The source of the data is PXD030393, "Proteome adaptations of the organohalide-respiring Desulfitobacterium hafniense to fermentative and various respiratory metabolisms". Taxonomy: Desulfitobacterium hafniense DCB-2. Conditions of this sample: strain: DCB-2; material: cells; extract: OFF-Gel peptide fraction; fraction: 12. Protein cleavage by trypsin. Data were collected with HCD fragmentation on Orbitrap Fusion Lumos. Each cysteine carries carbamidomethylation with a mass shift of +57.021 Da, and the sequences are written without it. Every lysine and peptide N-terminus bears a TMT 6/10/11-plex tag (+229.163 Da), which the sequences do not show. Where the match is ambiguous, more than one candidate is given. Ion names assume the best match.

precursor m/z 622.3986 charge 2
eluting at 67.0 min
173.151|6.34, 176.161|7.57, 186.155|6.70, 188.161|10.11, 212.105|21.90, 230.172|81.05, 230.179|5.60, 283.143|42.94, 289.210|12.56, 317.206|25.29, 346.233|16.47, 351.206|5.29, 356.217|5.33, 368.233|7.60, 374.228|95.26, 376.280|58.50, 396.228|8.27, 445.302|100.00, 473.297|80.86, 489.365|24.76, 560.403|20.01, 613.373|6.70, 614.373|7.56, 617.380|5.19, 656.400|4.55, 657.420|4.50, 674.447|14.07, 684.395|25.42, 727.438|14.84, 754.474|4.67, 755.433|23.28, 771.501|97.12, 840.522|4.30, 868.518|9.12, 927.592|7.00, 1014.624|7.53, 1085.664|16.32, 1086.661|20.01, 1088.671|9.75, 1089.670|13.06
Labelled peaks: y1 = 376.280 | y2 = 489.365 | y3 = 560.403 | y4 = 674.447 | y5 = 771.501 | y7 = 927.592 | b1 = 317.206 | b2 = 374.228 | b3 = 473.297 | b5 = 684.395 | b6 = 755.433 | b7 = 868.518 | y4-17 = 657.420 | y5-17 = 754.474 | b2-18 = 356.217 | a1 = 289.210 | a2 = 346.233 | a3 = 445.302 | a5 = 656.400 | a6 = 727.438 | a7 = 840.522 | int. PN = 212.105 | int. PNA = 283.143 | int. PNAI = 396.228 | cleaved tag = 230.172
Candidates: {"SGVPNAIK": "99%"}
Modifications: only the fixed ones | Molecular formula: C50[13C]8H100N12[15N]2O15 | Error: +10.0 ppm | Backbone bonds with an ion: 7 of 7 | Taxon: Desulfitobacterium hafniense | Stretches of unproven order: none